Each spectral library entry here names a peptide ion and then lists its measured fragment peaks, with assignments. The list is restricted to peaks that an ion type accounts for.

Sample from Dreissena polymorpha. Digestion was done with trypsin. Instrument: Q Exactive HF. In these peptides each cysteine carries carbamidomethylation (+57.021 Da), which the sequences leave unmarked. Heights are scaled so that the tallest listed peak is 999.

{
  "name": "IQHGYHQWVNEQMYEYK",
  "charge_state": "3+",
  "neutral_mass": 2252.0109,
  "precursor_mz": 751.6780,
  "peak_list": [[159.092, 999, "immonium W"], [225.123, 314, "b2-NH3"], [242.149, 357, "b2"], [244.092, 293, "internal-NE"], [293.113, 166, "internal-YE"], [310.176, 986, "y2"], [372.150, 444, "internal-NEQ"], [379.210, 278, "b3"], [421.209, 393, "y3-H2O"], [432.708, 667, "b7++"], [439.219, 156, "y3"], [495.207, 244, "internal-HGYH"], [525.746, 370, "b8++"], [602.283, 499, "y4"], [696.825, 249, "b11++"], [733.315, 543, "y5"], [736.350, 377, "b6"], [864.409, 423, "b7"], [990.421, 316, "y7"], [1104.463, 848, "y8"], [1389.610, 285, "y10"]]
}
Estimated confidence: high

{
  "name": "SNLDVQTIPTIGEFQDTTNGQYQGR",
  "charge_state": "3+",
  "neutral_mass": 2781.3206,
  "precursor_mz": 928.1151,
  "peak_list": [[199.108, 302, "internal-PT"], [202.083, 526, "b2"], [228.134, 189, "internal-NL"], [232.140, 490, "y2"], [315.165, 222, "b3"], [343.162, 210, "internal-NLD"], [360.199, 299, "y3"], [430.195, 469, "b4"], [498.253, 303, "internal-PTIGE"], [523.262, 452, "y4"], [529.261, 264, "b5"], [651.322, 100, "y5"], [708.347, 546, "y6"], [740.357, 189, "b7-H2O"], [758.362, 185, "b7"], [822.387, 682, "y7"], [853.437, 101, "b8-H2O"], [923.432, 600, "y8"], [947.940, 98, "y17-NH3++"], [956.451, 250, "y17++"], [1024.484, 629, "y9"], [1122.494, 250, "y10-NH3"], [1139.507, 999, "y10"], [1250.549, 275, "y11-NH3"], [1267.564, 462, "y11"], [1414.633, 562, "y12"], [1600.704, 514, "y14"]]
}
Estimated confidence: high

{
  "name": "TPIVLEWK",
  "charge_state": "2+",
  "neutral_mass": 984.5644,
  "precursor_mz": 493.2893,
  "peak_list": [[70.066, 843, "immonium P"], [72.081, 113, "immonium V"], [74.061, 148, "a1"], [84.045, 122, "immonium E-H2O"], [84.081, 271, "immonium K-NH3"], [86.097, 999, "immonium L/I"], [129.102, 523, "y1-H2O"], [130.086, 101, "y1-NH3"], [147.112, 256, "y1"], [159.091, 408, "immonium W"], [171.113, 394, "a2"], [183.149, 532, "internal-PI-CO"], [185.165, 128, "internal-IV-CO"], [199.107, 219, "b2"], [211.144, 264, "internal-PI"], [213.160, 191, "internal-IV"], [243.135, 64, "internal-LE"], [294.179, 54, "b3-H2O"], [310.213, 135, "internal-PIV"], [312.193, 50, "b3"], [316.166, 60, "y2-NH3"], [333.191, 542, "y2"], [342.203, 136, "internal-VLE"], [442.766, 160, "y7++"], [444.224, 171, "y3-H2O"], [455.284, 50, "internal-IVLE"], [462.235, 104, "y3"], [575.322, 207, "y4"], [674.386, 412, "y5"], [787.474, 184, "y6"]]
}
Estimated confidence: high